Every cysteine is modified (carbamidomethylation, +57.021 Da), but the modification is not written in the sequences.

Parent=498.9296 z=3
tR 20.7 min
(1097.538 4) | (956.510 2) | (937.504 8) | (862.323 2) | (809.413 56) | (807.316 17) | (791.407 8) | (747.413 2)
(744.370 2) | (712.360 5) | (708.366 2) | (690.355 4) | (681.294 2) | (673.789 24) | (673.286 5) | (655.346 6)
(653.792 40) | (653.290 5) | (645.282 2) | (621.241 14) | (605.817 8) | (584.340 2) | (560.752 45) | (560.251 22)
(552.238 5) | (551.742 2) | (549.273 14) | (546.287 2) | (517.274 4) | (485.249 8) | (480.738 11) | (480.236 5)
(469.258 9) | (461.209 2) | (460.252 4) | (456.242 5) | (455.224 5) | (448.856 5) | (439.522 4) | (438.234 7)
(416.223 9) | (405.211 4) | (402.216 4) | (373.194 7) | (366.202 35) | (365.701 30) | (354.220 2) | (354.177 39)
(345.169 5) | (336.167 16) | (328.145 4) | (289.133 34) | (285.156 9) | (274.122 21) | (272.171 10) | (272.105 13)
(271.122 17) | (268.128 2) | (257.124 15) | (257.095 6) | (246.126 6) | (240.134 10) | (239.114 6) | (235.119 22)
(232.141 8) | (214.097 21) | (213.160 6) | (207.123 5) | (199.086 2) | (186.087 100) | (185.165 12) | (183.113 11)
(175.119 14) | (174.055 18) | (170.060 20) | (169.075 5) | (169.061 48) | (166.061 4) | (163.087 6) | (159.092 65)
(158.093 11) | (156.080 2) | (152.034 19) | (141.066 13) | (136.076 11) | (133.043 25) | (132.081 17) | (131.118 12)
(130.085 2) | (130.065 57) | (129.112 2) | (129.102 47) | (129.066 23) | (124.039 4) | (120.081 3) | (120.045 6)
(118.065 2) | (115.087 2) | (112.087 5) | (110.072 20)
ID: GQVLCKPGSITPHT
Assignment confidence: 0.99
Modified residues: only the fixed ones; Termini: one end was not made by the enzyme
Matched peaks:
imm(H)	110.072
y2^2	129.066
imm(C(cam))	133.043
a2	158.093
b2-17	169.061
b2	186.087
y2-18	239.114
y2	257.124
b3-17	268.128
b3	285.156
y3-18	336.167
y3	354.177
int(LCK)	402.216
y8^2	405.211
y4	455.224
int(PGSIT)	456.242
y9-18^2	460.252
y9^2	469.258
y10^2	549.273
y11^2	605.817
y6	655.346
y7	712.360
y8-18	791.407
y8	809.413
y9	937.504
y10	1097.538

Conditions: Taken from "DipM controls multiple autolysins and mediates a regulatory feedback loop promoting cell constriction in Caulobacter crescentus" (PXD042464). Sample: Caulobacter vibrioides. Sample details: strain: NA1000 derivative; material: cells; extract: anti-FLAG co-immunoprecipitation after formaldehyde crosslinking. Digestion protease: trypsin. MS2 spectra: HCD, acquired on Q Exactive Plus.